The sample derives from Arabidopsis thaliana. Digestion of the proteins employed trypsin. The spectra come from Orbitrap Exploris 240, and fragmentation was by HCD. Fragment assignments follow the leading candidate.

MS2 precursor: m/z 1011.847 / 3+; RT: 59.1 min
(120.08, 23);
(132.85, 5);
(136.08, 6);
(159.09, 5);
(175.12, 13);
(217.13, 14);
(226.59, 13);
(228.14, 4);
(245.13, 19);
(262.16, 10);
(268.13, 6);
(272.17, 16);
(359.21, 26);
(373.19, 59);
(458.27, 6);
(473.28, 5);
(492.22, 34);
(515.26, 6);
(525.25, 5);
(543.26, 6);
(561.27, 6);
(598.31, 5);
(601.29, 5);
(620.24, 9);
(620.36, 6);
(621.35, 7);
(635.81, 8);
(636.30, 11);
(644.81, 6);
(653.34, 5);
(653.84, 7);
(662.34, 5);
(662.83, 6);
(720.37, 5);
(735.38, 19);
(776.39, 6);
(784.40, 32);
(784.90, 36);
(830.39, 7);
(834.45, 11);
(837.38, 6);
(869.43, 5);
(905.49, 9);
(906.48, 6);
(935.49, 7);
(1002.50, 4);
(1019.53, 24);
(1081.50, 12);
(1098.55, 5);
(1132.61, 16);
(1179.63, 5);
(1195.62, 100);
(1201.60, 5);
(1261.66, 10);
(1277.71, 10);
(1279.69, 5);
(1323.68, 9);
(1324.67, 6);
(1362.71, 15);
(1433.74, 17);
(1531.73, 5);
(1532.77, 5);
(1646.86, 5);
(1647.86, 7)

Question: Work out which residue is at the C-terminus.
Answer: R = arginine.

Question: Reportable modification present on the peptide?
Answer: Yes, namely oxidation on M2.

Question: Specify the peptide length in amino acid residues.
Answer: It has 29 residues.

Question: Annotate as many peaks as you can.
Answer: y1 175.12, y2 272.17, y3 359.21, y4 458.27, y5 621.35, y6 735.38, y7 834.45, y8 905.49, y9 1019.53, y10 1132.61, y11 1261.66, y12 1362.71, y13 1433.74, y16 1646.86, b5 620.24, b7 830.39, b11(2+) 601.29, b12(2+) 644.81, y9-NH3 1002.50, b12-H2O(2+) 635.81, b12-NH3(2+) 636.30, b13-CH4SO 1323.68, internal GVA 228.14, Imm-Y 136.08, y16 13C 1647.86

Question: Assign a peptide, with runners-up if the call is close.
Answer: YM(ox)THAPLGSLNSVGGVATEINAVNYVSPR
How sure: 95%

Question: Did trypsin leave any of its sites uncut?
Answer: No missed cleavages.